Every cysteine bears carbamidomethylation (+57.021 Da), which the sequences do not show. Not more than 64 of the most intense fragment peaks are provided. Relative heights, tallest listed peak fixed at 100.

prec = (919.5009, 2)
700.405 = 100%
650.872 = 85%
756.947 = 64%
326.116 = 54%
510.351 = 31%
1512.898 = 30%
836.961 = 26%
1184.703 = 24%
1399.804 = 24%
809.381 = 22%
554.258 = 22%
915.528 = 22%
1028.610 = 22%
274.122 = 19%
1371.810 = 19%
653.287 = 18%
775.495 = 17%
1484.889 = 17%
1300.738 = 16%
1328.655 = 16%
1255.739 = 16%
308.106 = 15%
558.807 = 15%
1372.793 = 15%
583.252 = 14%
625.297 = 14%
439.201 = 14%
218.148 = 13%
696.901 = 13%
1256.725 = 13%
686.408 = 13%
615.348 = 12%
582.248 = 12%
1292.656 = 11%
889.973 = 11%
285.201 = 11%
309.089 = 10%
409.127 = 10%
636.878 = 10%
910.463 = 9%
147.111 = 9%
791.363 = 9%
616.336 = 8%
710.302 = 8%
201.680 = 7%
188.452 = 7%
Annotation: 326.12 = y2 +CF, 439.20 = y3 +I, 1328.66 = y12, 285.20 = b2 +RK, 510.35 = b4 +PK, 775.50 = b7 +PPA, 558.81 = b10 2+ +PED, 615.35 = b11 2+ +L, 1300.74 = b12 +A, 650.87 = b12 2+, 1399.80 = b13 +V, 700.41 = b13 2+, 1512.90 = b14 +I, 756.95 = b14 2+, 836.96 = b15 2+ +C, 308.11 = y2-H2O, 1371.81 = a13, 1484.89 = a14, 274.12 = int. IC
Best candidate: RKPKPPAPEDLAVICF
Confidence: 0.99
Theoretical neutral mass: 1836.9920 Da | Precursor error: -2.6 ppm | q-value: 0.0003 | Source protein: Long-chain-fatty-acid--CoA ligase 1 (ACSL1, P33121) | Location: 260-275 | Organism: Homo sapiens

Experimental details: Taxon: Homo sapiens. The sample: material: retinal pigment epithelium, organelle-enriched fraction; clinical group: early AMD (Minnesota Grading System stage 2). Cleavage enzyme: trypsin. Mass spectrometer used: Orbitrap Fusion Lumos.